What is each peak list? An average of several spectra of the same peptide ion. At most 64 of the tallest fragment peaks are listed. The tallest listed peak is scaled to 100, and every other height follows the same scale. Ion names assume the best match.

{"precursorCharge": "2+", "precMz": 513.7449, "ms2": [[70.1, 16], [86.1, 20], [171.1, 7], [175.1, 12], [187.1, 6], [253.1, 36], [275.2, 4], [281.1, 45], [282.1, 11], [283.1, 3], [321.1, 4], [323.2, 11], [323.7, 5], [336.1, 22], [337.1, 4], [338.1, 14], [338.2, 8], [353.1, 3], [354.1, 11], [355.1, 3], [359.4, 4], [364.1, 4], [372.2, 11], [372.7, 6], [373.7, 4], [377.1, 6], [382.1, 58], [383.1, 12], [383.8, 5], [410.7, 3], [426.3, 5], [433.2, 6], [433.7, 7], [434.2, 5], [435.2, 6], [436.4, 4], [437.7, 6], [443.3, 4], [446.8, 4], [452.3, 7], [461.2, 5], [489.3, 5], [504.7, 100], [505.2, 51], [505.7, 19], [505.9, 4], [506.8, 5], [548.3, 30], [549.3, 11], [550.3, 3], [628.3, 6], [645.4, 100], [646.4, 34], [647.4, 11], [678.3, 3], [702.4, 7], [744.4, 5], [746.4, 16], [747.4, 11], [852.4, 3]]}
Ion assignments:
| m/z | ion |
|---|---|
| 175.1 | y1 +R |
| 338.1 | y2 +Y |
| 548.3 | y4 +PL |
| 645.4 | y5 +P |
| 323.2 | y5++ |
| 746.4 | y6 +T |
| 281.1 | b2 +C(pyrocam)H |
| 382.1 | b3 +T |
| 852.4 | b7 |
| 321.1 | y2-NH3 |
| 628.3 | y5-NH3 |
| 364.1 | b3-H2O |
| 461.2 | b4-H2O |
| 253.1 | a2 |
| 354.1 | a3 |
| 504.7 | parent-H2O++ |
| 70.1 | imm P |
| 86.1 | imm L/I |
| 383.1 | b3 isotope |
| 549.3 | y4 isotope |
| 646.4 | y5 isotope |
Peptide: C(pyrocam)HTPPLYR
Match confidence: 98%
Modified residues: cyclised carbamidomethylation on C1; Theoretical neutral mass: 1025.4753 Da; Explained intensity: 65%; Species: Rattus norvegicus; Residues whose order the peaks leave open: C1-H2, P5-L6

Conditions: The sample was sourced from Rattus norvegicus. The method of fragmentation was CID. Low-resolution MS/MS; allow 0.5 m/z on fragment masses.